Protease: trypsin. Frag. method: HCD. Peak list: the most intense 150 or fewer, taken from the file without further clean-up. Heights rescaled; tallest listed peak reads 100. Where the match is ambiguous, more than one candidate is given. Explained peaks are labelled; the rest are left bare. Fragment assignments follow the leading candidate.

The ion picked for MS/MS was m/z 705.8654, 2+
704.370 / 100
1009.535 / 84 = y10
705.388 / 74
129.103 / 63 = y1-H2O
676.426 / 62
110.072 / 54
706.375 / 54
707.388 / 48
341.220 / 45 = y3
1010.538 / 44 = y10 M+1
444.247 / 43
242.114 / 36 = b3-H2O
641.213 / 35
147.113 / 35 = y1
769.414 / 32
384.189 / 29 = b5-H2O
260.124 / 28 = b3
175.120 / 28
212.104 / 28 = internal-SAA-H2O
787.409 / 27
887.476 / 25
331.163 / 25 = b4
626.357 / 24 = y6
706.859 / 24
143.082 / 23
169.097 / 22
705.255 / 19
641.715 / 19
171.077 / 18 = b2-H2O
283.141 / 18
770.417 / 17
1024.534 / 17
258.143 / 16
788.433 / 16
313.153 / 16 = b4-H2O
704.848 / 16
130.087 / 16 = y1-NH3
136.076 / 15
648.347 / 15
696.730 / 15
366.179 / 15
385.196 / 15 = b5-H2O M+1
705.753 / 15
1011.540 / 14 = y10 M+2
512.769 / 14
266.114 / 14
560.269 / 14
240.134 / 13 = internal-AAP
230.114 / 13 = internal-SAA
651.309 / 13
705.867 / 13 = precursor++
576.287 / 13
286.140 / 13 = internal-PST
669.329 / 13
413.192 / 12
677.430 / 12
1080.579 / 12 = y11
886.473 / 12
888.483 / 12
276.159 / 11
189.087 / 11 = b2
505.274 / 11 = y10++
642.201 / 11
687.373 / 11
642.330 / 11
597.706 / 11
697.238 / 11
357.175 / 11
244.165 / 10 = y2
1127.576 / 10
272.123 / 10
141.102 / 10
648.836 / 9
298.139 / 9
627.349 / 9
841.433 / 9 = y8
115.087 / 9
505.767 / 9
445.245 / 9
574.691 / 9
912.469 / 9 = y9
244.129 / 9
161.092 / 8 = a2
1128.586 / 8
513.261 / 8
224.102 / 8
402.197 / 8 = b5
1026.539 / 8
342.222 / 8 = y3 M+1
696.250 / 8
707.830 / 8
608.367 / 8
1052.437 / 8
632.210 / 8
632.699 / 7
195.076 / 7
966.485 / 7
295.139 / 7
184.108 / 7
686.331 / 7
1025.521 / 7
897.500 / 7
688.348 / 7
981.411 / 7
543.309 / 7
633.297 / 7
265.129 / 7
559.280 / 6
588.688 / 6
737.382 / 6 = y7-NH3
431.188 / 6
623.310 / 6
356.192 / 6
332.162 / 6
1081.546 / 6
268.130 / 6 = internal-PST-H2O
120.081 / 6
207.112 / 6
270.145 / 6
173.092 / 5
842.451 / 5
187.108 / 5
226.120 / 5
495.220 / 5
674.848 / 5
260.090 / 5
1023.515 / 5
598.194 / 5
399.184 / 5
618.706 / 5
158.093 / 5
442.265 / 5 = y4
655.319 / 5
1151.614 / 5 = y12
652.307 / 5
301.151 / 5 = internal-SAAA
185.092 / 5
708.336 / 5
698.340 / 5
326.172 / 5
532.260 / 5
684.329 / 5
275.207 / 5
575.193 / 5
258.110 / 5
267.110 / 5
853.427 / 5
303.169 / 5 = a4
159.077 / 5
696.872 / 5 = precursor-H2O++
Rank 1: TSAAAPASQPSTPPK, confident
Formula: C60H99N17O22
Theoretical neutral mass: 1409.7151 Da
Error: +0.8 ppm
Explained intensity: 31%
Bond coverage: 11 of 14
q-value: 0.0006
Neutral mass: 1409.716 Da
Cleavage: one end was not made by the enzyme